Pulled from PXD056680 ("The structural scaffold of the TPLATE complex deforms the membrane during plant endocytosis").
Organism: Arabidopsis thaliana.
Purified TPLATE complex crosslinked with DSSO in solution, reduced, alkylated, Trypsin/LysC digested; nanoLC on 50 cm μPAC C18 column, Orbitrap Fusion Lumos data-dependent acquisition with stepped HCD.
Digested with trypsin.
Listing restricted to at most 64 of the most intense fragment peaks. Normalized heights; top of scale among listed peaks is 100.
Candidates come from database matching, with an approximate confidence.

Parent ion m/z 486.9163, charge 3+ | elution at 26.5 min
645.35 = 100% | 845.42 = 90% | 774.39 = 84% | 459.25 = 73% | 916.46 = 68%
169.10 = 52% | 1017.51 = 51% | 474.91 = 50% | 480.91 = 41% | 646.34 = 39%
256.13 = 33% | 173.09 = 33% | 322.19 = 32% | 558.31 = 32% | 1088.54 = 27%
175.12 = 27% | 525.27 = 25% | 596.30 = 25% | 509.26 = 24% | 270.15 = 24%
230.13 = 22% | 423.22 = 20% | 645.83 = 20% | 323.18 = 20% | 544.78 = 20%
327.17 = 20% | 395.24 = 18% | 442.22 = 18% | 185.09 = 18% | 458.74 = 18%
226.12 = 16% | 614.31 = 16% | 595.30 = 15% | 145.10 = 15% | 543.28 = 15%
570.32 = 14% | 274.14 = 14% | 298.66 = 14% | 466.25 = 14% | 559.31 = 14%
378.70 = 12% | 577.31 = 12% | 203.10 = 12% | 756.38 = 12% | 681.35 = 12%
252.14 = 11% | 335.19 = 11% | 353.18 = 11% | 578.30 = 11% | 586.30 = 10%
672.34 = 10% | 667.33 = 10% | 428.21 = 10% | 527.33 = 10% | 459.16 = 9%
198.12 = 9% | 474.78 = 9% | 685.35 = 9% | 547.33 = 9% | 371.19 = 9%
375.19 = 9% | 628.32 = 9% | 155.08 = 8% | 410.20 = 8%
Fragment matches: 175.12 y1; 322.19 y2; 459.25 y3; 230.13 y3^2; 558.31 y4; 645.35 y5; 323.18 y5^2; 774.39 y6; 845.42 y7; 423.22 y7^2; 916.46 y8; 458.74 y8^2; 1017.51 y9; 509.26 y9^2; 1088.54 y10; 544.78 y10^2; 595.30 y11^2; 645.83 y12^2; 681.35 y13^2; 169.10 b2; 270.15 b3; 371.19 b4; 442.22 b5; 543.28 b6; 614.31 b7; 685.35 b8; 628.32 y5-NH3; 756.38 y6-H2O; 378.70 y6-H2O^2; 586.30 y11-H2O^2; 672.34 y13-H2O^2; 252.14 b3-H2O; 353.18 b4-H2O; 525.27 b6-H2O; 596.30 b7-H2O; 480.91 p-H2O^3; 145.10 internal AT-CO; 155.08 internal AT-H2O; 173.09 internal AT; 185.09 internal TT-H2O; 203.10 internal TT; 256.13 internal ATT-H2O; 274.14 internal ATT; 375.19 internal TTAT
Best candidate: PATTATAAESVHFR
P(correct): 0.99
Other possibilities: none
PTMs: none; Molecular formula: C63H99N19O21; Calculated mass: 1457.7263 Da; Precursor error: +0.5 ppm; Matched intensity: 80%; Cleavages seen: 13 of 13; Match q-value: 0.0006; Observed mass: 1457.727 Da; Residues whose order the peaks leave open: none